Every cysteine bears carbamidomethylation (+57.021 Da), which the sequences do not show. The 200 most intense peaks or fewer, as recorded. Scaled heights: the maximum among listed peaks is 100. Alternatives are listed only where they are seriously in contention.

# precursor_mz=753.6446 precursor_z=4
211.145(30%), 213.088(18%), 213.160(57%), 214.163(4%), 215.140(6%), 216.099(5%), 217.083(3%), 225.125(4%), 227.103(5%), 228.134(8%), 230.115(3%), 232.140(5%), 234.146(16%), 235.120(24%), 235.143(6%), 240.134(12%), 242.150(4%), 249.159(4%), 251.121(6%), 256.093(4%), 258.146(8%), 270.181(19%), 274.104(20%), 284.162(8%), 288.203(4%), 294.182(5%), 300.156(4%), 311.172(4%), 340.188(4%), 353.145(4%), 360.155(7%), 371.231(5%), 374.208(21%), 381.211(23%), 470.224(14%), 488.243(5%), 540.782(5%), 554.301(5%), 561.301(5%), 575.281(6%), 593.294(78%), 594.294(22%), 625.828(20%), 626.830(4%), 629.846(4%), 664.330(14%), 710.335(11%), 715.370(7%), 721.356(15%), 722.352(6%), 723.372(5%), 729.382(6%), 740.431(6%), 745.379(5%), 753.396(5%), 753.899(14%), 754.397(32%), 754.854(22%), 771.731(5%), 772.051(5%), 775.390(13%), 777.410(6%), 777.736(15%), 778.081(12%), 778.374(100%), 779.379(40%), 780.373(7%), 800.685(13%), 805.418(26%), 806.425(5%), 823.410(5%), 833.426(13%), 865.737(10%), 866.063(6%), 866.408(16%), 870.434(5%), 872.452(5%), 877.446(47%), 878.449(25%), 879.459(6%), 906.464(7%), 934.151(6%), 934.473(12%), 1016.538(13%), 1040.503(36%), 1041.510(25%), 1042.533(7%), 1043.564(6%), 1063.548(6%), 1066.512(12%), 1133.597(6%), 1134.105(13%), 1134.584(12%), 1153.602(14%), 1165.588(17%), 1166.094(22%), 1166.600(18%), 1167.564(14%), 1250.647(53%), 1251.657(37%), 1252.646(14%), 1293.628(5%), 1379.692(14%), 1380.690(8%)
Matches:
1. VLGESPVPHTM(ox)LNLKEPLYVGGAPDFSK | 0.99
Precursor error: +0.6 ppm | Matched intensity: 67%
Annotated peaks: int. PL 211.145, int. PD 213.088, b2 213.160, b2 isotope 214.163, int. ES 217.083, int. EP 227.103, int. LN 228.134, y2 234.146, int. PH 235.120, int. KE-H2O 240.134, int. GES-H2O 256.093, int. KE 258.146, b3 270.181, int. GES 274.104, int. SPV 284.162, int. PVP 294.182, int. LGE 300.156, int. EPL 340.188, int. PDF 360.155, int. LKE 371.231, int. PLY 374.208, y3 381.211, y5-H2O 575.281, y5 593.294, y5 isotope 594.294, y12++ 625.828, y6 664.330, int. PHTM(ox)LN 710.335, y7 721.356, y14-H2O++ 745.379, y21+++ 777.410, y8 778.374, y8 isotope 779.379, b16-H2O++ 872.452, y9 877.446, y9 isotope 878.449, y9 2nd isotope 879.459, y10 1040.503, y10 isotope 1041.510, y21-CH4SO++ 1133.597, y21-CH4SO++ isotope 1134.105, y11 1153.602, y21++ 1165.588, y21++ isotope 1166.094, y21++ 2nd isotope 1166.600, y12 1250.647, y12 isotope 1251.657, y13 1379.692, y13 isotope 1380.690

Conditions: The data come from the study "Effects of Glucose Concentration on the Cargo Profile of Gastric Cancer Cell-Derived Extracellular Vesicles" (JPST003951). Biological source: Mus musculus. Sample details: strain: GAN-KP gastric cancer cells; material: extracellular vesicles from conditioned medium. Protease used: trypsin. Data acquired on Q Exactive.